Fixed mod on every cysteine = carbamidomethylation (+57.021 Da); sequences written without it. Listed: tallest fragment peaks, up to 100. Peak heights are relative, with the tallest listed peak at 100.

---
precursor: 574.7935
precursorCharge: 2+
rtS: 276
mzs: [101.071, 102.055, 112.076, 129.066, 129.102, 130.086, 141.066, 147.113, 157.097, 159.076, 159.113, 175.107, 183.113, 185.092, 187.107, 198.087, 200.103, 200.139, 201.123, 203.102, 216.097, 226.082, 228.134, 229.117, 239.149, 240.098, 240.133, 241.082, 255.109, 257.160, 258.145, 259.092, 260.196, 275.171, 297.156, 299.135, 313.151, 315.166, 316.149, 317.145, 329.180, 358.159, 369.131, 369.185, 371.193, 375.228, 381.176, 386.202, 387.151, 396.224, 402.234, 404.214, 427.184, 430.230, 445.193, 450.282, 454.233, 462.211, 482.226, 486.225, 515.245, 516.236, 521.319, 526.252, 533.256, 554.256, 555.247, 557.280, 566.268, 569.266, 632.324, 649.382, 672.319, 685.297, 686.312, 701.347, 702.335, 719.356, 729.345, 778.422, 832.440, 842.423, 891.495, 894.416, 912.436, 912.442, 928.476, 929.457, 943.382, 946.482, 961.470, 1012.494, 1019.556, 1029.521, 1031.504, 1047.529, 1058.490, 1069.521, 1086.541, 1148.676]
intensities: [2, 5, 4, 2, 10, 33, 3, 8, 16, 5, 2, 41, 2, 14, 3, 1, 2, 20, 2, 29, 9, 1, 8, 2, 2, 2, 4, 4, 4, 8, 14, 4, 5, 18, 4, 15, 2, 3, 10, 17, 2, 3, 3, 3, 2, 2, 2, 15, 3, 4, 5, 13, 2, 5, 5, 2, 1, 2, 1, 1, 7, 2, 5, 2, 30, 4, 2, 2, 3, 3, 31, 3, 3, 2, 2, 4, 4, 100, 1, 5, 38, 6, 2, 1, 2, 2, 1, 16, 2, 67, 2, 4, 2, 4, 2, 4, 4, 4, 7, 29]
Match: TTNLSVEEQK
Confidence: 99%
Chemical formula: C47H81N13O20
Theoretical neutral mass: 1147.5721 Da
Error: +0.3 ppm
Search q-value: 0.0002
Order not fixed by the main ion series: none
Peaks accounted for: Imm-Q (101.071); Imm-E (102.055); y1-H2O (129.102); y1-NH3 (130.086); y1 (147.113); int SV-CO (159.113); a2 (175.107); int LS-H2O (183.113); b2-H2O (185.092); int SV (187.107); int TN-H2O (198.087); int NL-CO (200.139); int LS (201.123); b2 (203.102); int TN (216.097); int NL (228.134); int VE (229.117); int EE-H2O (241.082); y2-H2O (257.160); y2-NH3 (258.145); int EE (259.092); y2 (275.171); int NLS-H2O (297.156); b3-H2O (299.135); int NLS (315.166); int SVE (316.149); b3 (317.145); int TNL (329.180); int VEE (358.159); y3-H2O (386.202); int EEQ (387.151); a4 (402.234); y3 (404.214); b4 (430.230); int SVEE (445.193); y4-H2O (515.245); y4 (533.256); y5 (632.324); y6-H2O (701.347); y6-NH3 (702.335); y6 (719.356); y7 (832.440); y8-H2O (928.476); y8-NH3 (929.457); y8 (946.482); y9-H2O (1029.521); y9 (1047.529)

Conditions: enzyme=trypsin. Spectrometer: Orbitrap Fusion Lumos.